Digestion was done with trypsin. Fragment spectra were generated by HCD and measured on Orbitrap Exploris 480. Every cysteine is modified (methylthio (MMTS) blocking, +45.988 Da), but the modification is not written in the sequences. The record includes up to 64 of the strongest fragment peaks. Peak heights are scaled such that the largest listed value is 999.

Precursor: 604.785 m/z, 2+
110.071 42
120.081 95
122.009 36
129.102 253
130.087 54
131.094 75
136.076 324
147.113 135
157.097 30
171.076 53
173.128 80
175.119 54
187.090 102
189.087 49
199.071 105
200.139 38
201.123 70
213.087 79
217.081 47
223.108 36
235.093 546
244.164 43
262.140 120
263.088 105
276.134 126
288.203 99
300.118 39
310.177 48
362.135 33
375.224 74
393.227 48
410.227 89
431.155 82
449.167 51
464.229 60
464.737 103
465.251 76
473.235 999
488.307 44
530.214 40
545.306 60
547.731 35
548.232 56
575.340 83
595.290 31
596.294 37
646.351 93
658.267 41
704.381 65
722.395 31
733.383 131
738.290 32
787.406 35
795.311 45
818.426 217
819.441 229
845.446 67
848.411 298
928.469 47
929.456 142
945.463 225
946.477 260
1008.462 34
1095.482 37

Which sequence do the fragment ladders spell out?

The uncharged mass of the precursor at m/z 604.785 (2+) is 1207.555 Da.

y fragments, read from the C-terminus, starting with one water and one proton (19.018):
y1 147.113: +128.095 = K
y2 262.140: +115.027 = D
y3 375.224: +113.084 = L/I
y4 488.307: +113.083 = L/I
y5 575.340: +87.033 = S
y6 704.381: +129.041 = E
y7 818.426: +114.045 = N
y8 946.477: +128.051 = Q
Spacing between the final y ion and MH+: 262.09 = a gap that may be C(+45.99) + L/I, or D + F, or M + M (this step gives no order)

What the steps support is (262.09 Da)QNESLLDK; they leave the rest open. L is written for L/I.

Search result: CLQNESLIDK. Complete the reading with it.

262.09 Da is C(+45.99)L, whose residues add up to 262.081.
Peptide mass: 1207.558 Da (calculated).

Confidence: 0.99
Interpreted peaks: 235.093 -> a2, 946.477 -> y8, 129.102 -> y1-H2O, 818.426 -> y7, 929.456 -> y8-NH3, 147.113 -> y1, 262.140 -> y2, 263.088 -> b2, 464.737 -> y8-H2O 2+, 575.340 -> y5, 375.224 -> y3, 704.381 -> y6, 130.087 -> y1-NH3, 928.469 -> y8-H2O, 488.307 -> y4, 122.009 -> a1